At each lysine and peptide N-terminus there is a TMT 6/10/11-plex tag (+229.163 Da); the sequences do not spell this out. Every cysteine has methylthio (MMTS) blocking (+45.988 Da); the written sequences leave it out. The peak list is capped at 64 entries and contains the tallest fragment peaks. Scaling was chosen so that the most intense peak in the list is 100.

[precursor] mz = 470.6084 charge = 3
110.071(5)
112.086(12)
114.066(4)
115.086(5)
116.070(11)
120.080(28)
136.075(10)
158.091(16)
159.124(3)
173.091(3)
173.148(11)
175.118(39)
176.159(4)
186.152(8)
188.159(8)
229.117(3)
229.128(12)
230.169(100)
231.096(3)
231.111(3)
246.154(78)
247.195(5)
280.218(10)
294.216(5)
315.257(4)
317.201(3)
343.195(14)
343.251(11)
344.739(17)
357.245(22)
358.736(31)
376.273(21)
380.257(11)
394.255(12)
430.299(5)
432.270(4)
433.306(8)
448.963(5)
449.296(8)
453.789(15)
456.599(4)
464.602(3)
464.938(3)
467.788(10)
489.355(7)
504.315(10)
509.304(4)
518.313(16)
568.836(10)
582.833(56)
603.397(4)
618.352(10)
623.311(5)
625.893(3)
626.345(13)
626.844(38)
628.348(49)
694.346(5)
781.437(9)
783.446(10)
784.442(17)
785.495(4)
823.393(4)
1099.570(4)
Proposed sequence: KEAFTEAR 99%
Formula: C57[13C]8H106N14[15N]2O18
Mass error: -3.3 ppm
Explained intensity: 51%
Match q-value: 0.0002
Labelled peaks: 112.086 immonium R-17; 120.080 immonium F; 158.091 y1-17; 175.118 y1; 229.128 y2-17; 230.169 intact tag; 246.154 y2; 294.216 b1(2+); 358.736 b2(2+); 394.255 b3(2+); 464.602 precursor-18(3+); 464.938 precursor-18(3+)+i; 467.788 b4(2+); 509.304 b5-18(2+); 518.313 b5(2+); 582.833 b6(2+); 618.352 b7(2+); 623.311 y5; 694.346 y6; 823.393 y7

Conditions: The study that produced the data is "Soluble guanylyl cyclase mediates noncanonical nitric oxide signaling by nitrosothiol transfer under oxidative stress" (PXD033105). Organisms in this study: Mus musculus and Rattus norvegicus. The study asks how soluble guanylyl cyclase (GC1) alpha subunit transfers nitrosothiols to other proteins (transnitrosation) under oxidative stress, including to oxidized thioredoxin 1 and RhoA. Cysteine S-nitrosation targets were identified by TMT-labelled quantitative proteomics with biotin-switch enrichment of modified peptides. The proteins were cleaved with trypsin. Spectra were acquired on Q Exactive HF.